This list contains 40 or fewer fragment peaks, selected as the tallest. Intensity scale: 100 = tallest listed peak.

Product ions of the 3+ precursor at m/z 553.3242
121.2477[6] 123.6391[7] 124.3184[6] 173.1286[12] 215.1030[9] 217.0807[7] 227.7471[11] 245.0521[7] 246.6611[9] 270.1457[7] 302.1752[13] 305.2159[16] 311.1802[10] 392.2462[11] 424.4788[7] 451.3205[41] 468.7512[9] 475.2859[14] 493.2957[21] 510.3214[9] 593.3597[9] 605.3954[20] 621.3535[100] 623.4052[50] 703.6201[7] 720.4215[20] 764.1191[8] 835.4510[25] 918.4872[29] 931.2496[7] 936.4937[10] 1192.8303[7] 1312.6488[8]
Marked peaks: 451.32 (y1); 623.41 (y3); 392.25 (b1); 493.30 (b2); 621.35 (b3); 720.42 (b4); 835.45 (b5); 936.49 (b6); 605.40 (y3-18); 475.29 (b2-18); 918.49 (b6-18); 593.36 (a3); 215.10 (internal VD); 217.08 (internal DT); 305.22 (tag ion)
Best match: [TMTpro]-STQVDTVATK[TMTpro]
Probability: 99%
Lower-ranked matches: none in contention
Modified residues: a TMTpro tag on the N-terminus and a TMTpro tag on K10 | Calculated mass: 1656.9543 Da | Mass error: -2.2 ppm | Cleavages seen: 8 of 9 | Organism: Homo sapiens

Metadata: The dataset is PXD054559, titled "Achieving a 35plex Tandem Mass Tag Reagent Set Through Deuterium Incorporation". Sample organism: Homo sapiens. The sample: material: cells. Protease used: trypsin. How were the ions fragmented? By HCD.